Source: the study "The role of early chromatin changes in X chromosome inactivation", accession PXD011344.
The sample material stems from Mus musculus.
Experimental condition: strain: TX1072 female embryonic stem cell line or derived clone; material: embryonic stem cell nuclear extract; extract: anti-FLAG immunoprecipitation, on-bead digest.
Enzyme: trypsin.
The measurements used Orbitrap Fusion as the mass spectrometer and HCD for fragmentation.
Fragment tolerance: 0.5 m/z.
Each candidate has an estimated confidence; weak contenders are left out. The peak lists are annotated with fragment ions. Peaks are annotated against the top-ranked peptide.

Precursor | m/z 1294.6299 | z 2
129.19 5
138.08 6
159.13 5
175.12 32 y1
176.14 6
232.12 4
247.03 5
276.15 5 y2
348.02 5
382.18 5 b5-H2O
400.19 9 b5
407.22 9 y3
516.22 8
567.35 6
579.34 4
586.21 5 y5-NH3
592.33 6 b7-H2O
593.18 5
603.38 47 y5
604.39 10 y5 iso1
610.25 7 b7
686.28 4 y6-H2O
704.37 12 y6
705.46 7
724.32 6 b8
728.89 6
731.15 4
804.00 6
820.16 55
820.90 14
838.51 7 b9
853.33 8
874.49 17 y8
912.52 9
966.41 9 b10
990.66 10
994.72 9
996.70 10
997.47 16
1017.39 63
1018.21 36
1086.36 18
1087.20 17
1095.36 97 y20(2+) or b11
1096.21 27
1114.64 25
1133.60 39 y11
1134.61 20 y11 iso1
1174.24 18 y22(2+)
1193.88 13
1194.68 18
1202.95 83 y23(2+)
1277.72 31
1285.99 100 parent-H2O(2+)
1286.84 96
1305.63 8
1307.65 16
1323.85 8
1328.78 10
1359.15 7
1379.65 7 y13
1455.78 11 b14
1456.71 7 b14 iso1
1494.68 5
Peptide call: SPGGTPLNNKENMDTGTGLTPVMTR
Reliability: almost certain, 99%
Mods: none | Molecular formula: C106H178N32O39S2 | Calculated monoisotopic mass: 2587.2370 Da | Bond coverage: 15 of 24 | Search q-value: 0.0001 | Protein: Proline-rich protein 11 (Prr11, Q8BHE0) | Location: 315-339 | Taxon: Mus musculus | Neutral mass: 2587.245 Da | Order not fixed by the main ion series: S1-P2, G4-T5, P6-L7, E11-N12, M13-D14, T15-T17, G18-L19, P21-V22